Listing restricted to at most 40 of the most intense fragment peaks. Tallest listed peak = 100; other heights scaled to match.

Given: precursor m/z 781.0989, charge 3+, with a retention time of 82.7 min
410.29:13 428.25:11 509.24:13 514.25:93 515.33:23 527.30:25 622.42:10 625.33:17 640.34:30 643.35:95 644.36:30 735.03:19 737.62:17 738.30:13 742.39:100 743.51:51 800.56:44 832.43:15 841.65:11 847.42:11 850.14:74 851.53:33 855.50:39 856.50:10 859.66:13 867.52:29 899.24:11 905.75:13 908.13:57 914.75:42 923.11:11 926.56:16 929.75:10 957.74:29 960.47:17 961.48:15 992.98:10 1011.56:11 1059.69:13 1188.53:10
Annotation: 514.25 is y5; 643.35 is y6 +E; 742.39 is y7 +V; 855.50 is y8 +L; 926.56 is y9 +A; 738.30 is y15++; 851.53 is y17++ +NL; 908.13 is y18++ +I; 957.74 is y19++ +V; 428.25 is b5; 527.30 is b6 +V; 640.34 is b7 +I; 867.52 is b9 +NL; 1011.56 is b11 +GS; 800.56 is b17++; 850.14 is b18++ +V; 914.75 is b19++ +E; 625.33 is y6-H2O; 410.29 is b5-H2O; 509.24 is b6-H2O; 622.42 is b7-H2O; 735.03 is b16-H2O++; 515.33 is y5 isotope; 644.36 is y6 isotope; 743.51 is y7 isotope; 856.50 is y8 isotope
Candidate peptides: {"GAVSLVINLGSGAFEALVEPVNGK": "45%", "GAVSLVINLGSGAFEAIVEPVNGK": "45%"}
The I/L forms fit the peaks equally well.

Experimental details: Species in the dataset: Mus musculus and Rattus norvegicus. The proteins underwent trypsin digestion. Fragmentation = CID. Expect fragment mass errors of up to 0.5 m/z.